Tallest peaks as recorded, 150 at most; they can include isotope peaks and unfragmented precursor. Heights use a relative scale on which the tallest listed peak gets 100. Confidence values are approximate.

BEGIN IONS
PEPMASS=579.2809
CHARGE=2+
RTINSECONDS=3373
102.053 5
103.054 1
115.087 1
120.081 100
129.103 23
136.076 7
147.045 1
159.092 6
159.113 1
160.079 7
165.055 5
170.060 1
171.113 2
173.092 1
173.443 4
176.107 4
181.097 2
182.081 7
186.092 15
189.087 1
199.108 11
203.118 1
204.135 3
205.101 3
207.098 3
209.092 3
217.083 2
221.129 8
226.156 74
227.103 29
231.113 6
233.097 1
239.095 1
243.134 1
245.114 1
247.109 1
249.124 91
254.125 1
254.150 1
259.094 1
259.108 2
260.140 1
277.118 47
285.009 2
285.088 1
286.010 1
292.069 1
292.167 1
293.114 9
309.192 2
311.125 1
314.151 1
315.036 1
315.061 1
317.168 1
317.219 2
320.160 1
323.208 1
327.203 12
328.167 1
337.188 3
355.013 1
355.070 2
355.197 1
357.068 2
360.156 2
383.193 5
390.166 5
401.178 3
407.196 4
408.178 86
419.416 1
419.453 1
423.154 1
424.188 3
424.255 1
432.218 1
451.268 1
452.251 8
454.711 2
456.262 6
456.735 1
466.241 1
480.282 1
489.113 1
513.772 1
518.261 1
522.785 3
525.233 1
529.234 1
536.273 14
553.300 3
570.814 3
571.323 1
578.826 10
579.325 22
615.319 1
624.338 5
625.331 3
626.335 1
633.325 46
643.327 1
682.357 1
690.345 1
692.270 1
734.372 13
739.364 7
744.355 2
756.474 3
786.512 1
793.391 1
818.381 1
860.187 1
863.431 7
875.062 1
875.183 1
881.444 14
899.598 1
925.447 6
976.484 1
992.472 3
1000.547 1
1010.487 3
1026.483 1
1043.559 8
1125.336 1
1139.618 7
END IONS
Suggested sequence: FEFTPKPEY, very high
Mods: none
Molecular formula: C57H76N10O16
Matched intensity: 71%
Species: Homo sapiens
Precursor neutral mass: 1156.547 Da
Order not shown by the fragments: none
What each peak is:
- 120.08: F immonium
- 249.12: a2
- 408.18: y3
- 226.16: int(PK)
- 277.12: b2
- 633.33: y5
- 227.10: int(PE)
- 536.27: y4
- 881.44: y7
- 734.37: y6
- 327.20: int(TPK)
- 199.11: int(TP)
- 293.11: y2-18
- 452.25: int(PKPE)
- 863.43: y7-18
- 182.08: y1
- 136.08: Y immonium
- 390.17: y3-18
- 1010.49: y8
- 424.19: b3
- 337.19: int(KPE-18)
- 992.47: y8-18
- 209.09: int(PE-18)
- 181.10: int(TP-18)
- 309.19: int(TPK-18)
- 259.11: b2-18
- 171.11: int(TP-28)
- 518.26: y4-18
- 317.17: y5^2
- 311.13: y2
- 424.26: int(TPKP)
- 525.23: b4
- 615.32: y5-18
- 355.20: int(KPE)
- 976.48: b8
- 323.21: int(PKP)
- 432.22: y7-18^2

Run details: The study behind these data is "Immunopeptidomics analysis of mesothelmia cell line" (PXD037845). The material is from Homo sapiens. Cryomilled cells lysed in IGEPAL buffer; HLA-I complexes captured with W6/32 antibody, eluted with 10% acetic acid, RP-HPLC fractionated into 48 fractions concatenated to 10; nanoLC C18 Orbitrap Fusion DDA, HCD, no enzyme. No protease was used to prepare these peptides. Spectra were acquired on Orbitrap Fusion.